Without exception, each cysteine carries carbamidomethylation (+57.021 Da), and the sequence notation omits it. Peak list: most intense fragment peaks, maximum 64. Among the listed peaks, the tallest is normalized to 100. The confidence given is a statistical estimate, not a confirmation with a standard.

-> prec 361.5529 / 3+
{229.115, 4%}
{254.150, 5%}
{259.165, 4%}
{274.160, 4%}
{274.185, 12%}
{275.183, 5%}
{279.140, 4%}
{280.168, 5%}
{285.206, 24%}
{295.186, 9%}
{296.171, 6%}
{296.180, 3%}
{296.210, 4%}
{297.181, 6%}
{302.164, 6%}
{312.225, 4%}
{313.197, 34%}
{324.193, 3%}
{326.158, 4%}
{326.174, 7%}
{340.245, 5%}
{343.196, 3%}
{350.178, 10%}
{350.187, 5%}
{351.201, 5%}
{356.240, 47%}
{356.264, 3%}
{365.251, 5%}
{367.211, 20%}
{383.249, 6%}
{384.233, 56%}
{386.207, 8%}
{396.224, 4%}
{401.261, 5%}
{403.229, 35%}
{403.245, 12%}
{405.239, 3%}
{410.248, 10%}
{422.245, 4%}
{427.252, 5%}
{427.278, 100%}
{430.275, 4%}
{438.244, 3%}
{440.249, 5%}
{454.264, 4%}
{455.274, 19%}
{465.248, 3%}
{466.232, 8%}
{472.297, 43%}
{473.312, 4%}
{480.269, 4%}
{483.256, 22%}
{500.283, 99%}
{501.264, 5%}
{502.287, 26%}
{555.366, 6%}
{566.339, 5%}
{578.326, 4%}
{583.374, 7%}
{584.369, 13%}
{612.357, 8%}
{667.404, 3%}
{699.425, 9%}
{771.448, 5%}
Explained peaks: 274.185 y2 +VR, 403.229 y3 +E, 500.283 y4 +P, 699.425 y6 +AK, 313.197 b3 +RGV, 384.233 b4 +A, 455.274 b5 +A, 583.374 b6 +K, 405.239 b8^2+ +PE, 386.207 y3-17, 483.256 y4-17, 295.186 b3-18, 296.171 b3-17, 367.211 b4-17, 438.244 b5-17, 566.339 b6-17, 396.224 b8-18^2+, 285.206 a3, 356.240 a4, 427.278 a5, 326.174 internal-PEV, 454.264 internal-KPEV
Candidate sequences:
1) RGVAAKPEVR | 99%
Modifications: none | Monoisotopic mass: 1081.6356 Da | Error: +1.1 ppm | Taxon: Brucella abortus | Neutral mass: 1081.637 Da

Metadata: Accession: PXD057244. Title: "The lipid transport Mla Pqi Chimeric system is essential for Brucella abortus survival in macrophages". The material is from Brucella abortus. Experimental condition: material: cell lysate; extract: Strep-tag affinity pull-down of MpcA (MagStrep XT beads). Digestion was done with trypsin. Analysis was carried out on timsTOF Pro.